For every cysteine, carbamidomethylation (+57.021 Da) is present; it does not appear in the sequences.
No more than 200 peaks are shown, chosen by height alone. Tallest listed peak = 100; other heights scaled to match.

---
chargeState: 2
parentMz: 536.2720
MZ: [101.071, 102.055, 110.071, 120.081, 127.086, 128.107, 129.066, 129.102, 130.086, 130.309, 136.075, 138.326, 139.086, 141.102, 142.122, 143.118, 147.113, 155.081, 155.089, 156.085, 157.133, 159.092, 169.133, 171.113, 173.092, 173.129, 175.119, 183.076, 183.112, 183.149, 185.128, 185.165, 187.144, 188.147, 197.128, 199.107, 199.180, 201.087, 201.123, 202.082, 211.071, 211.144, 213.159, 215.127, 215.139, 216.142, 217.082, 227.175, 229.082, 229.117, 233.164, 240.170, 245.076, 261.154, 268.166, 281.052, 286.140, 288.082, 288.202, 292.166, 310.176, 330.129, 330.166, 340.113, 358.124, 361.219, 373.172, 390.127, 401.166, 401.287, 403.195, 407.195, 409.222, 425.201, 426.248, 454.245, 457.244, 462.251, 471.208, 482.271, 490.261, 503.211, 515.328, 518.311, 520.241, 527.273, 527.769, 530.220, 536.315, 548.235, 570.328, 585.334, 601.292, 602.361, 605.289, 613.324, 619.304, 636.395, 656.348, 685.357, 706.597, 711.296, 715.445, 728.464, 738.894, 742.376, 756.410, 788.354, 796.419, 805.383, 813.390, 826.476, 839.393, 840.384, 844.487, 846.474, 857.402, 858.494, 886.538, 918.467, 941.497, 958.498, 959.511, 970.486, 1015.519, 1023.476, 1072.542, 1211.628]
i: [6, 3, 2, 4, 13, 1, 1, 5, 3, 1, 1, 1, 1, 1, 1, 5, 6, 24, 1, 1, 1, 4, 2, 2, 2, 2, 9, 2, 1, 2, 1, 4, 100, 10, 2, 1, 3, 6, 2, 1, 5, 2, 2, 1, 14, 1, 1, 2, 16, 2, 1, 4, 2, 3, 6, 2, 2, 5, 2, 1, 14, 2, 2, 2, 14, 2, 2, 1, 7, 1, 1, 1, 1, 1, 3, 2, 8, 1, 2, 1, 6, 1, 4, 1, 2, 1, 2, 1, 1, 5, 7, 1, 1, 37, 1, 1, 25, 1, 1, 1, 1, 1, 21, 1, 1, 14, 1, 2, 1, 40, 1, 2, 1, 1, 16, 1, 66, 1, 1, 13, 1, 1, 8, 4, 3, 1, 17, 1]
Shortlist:
- TLDGDLFYK, confident
Error: +1.0 ppm; Residues whose order the peaks leave open: none
Fragment assignments:
mz,ion
120.081,imm F
129.102,y1-H2O
130.086,y1-NH3
136.075,imm Y
147.113,y1
187.144,a2
188.147,a2 isotope
197.128,b2-H2O
215.139,b2
216.142,b2 isotope
286.140,LDG internal
288.082,DGD internal
292.166,y2-H2O
310.176,y2
330.166,b3
401.166,LDGD internal
457.244,y3
570.328,y4
685.357,y5
742.376,y6
839.393,y7-H2O
857.402,y7
970.486,y8

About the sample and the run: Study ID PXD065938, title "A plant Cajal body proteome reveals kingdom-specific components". The sample was sourced from Nicotiana benthamiana. Sample conditions: material: leaf nuclear fractions and isolated Cajal bodies; extract: fluorescence-activated sorted nuclei and particles, crosslink reversed; method: label-free, Orbitrap Exploris 480, top20 HCD; pooled peak list. Proteolysis: trypsin. Processing: isotope clusters collapsed and converted to charge 1; other peaks left as measured.